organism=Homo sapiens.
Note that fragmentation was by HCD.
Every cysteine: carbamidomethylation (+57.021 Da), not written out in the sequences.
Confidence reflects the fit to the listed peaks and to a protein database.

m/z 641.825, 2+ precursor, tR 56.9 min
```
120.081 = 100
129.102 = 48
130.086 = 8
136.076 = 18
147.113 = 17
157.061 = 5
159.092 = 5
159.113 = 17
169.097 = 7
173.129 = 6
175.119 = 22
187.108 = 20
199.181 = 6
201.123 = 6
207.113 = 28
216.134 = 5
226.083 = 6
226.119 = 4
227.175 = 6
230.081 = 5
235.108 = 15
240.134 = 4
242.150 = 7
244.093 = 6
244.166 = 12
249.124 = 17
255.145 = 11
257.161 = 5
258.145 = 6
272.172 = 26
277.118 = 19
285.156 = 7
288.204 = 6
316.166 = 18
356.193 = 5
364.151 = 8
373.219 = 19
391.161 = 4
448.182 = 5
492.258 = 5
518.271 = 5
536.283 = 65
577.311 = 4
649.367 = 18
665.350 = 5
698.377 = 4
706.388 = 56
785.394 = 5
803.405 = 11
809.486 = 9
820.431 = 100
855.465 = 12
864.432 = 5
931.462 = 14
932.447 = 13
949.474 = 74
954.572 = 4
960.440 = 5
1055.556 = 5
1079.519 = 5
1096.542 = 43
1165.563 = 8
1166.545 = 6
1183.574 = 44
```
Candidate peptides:
#1 VSFENGIYTPR 99%
Modified residues: none
Molecular formula: C58H87N15O18
Calculated monoisotopic mass: 1281.6354 Da
Intensity explained: 79%
Cleavages seen: 10 of 10
Protein's organism: Homo sapiens
Order taken from the database: none
Fragment matches: immonium F (120.081) | immonium Y (136.076) | a2 (159.113) | b2-H2O (169.097) | y1 (175.119) | b2 (187.108) | int(SF-CO) (207.113) | int(EN-H2O) (226.083) | int(SF) (235.108) | int(EN) (244.093) | int(FE-CO) (249.124) | y2-NH3 (255.145) | y2 (272.172) | int(FE) (277.118) | int(NGI) (285.156) | b3-H2O (316.166) | y3-NH3 (356.193) | int(SFE) (364.151) | y3 (373.219) | int(FEN) (391.161) | int(FENG) (448.182) | y4-H2O (518.271) | y4 (536.283) | y5 (649.367) | y6 (706.388) | y7-NH3 (803.405) | y7 (820.431) | y8-H2O (931.462) | y8-NH3 (932.447) | y8 (949.474) | y9-NH3 (1079.519) | y9 (1096.542) | y10-H2O (1165.563) | y10-NH3 (1166.545) | y10 (1183.574)